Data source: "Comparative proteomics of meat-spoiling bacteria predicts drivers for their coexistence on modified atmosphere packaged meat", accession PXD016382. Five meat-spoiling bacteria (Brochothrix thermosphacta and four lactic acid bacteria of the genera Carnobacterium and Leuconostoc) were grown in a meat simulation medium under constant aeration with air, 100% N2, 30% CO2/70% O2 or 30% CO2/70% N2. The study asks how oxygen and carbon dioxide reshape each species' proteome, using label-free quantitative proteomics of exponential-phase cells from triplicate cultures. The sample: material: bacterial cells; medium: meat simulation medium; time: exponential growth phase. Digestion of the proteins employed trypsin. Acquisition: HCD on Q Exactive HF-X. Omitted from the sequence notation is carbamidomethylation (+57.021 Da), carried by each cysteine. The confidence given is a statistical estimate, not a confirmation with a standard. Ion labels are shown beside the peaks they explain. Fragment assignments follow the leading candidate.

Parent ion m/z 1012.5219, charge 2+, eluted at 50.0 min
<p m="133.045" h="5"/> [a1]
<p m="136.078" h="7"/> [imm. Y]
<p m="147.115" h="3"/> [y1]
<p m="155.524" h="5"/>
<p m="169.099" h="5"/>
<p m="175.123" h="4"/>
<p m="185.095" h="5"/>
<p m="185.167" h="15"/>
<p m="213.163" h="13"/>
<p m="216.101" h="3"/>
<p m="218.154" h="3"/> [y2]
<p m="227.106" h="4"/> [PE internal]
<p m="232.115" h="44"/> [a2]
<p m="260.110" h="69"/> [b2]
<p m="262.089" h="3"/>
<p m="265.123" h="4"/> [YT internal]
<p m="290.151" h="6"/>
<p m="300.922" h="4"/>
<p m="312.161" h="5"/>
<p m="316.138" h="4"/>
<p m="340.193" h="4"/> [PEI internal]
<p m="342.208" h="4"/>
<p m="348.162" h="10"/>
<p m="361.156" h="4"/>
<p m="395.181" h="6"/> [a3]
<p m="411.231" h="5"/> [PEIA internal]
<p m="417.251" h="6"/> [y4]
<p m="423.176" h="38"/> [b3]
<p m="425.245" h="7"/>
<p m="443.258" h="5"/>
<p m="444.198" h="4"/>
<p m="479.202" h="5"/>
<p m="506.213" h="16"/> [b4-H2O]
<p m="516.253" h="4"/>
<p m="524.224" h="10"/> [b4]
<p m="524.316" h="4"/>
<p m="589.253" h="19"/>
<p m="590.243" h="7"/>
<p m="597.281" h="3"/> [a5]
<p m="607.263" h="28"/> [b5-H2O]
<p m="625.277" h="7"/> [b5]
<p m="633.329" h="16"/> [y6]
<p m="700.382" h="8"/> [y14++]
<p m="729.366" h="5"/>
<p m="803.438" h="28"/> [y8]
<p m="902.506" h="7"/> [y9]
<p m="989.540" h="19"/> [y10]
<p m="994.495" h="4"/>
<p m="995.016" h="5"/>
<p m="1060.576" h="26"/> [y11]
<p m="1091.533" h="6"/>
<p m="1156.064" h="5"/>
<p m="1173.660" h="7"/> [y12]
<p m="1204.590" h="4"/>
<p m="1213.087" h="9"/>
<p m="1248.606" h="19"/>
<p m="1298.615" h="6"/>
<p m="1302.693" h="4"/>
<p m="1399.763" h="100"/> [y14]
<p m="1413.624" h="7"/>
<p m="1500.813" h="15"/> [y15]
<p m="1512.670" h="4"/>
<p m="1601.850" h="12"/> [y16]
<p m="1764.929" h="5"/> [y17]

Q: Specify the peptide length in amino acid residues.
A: It has 19 residues.

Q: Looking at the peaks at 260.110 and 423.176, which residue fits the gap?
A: Delta = 163.066; match: tyrosine (Y) (residue mass 163.063).

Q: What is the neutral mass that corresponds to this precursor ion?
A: Subtract 1.00728 from the m/z and multiply the result by 2: 2023.029 Da.

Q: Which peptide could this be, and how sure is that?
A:
* CVYTTPEIASVGISEAQAK [99%]

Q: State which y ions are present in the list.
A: y1, y2, y4, y6, y8, y9, y10, y11, y12, y14, y15, y16 and y17.

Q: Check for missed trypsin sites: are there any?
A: There are none.